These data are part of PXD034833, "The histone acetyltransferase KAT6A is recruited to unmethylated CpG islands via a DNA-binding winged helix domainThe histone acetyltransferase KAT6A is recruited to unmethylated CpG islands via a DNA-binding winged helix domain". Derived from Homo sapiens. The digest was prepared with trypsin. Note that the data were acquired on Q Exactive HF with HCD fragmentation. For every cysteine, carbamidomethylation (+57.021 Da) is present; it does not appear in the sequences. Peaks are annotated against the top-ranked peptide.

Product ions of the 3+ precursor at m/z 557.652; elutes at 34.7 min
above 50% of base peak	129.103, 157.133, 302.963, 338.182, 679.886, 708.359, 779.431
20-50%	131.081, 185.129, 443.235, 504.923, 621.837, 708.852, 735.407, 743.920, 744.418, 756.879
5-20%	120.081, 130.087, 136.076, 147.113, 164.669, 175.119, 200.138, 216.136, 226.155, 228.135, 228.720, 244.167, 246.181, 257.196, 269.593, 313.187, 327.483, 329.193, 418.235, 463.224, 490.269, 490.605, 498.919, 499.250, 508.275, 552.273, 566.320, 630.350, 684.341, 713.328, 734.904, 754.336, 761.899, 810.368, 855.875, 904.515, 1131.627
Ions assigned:
mz,ion
147.11,y1
246.18,y2
904.52,y8
1131.63,y10
566.32,y10^2
630.35,y11^2
679.89,y12^2
743.92,y13^2
779.43,y14^2
185.13,b2
313.19,b3
129.10,y1-H2O
130.09,y1-NH3
508.28,y9-NH3^2
621.84,y11-NH3^2
734.90,y13-H2O^2
735.41,y13-NH3^2
157.13,a2
744.42,y13^2 iso1
Putative peptide: LAQVQVQKDSKEAVK 99%
Mods: none; Elemental formula: C72H127N21O24; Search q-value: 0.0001; Source protein: Exosome complex component 10 (EXOSC10, Q01780); Position in protein: 726-740; Order not fixed by the main ion series: V6-Q7, K8-A13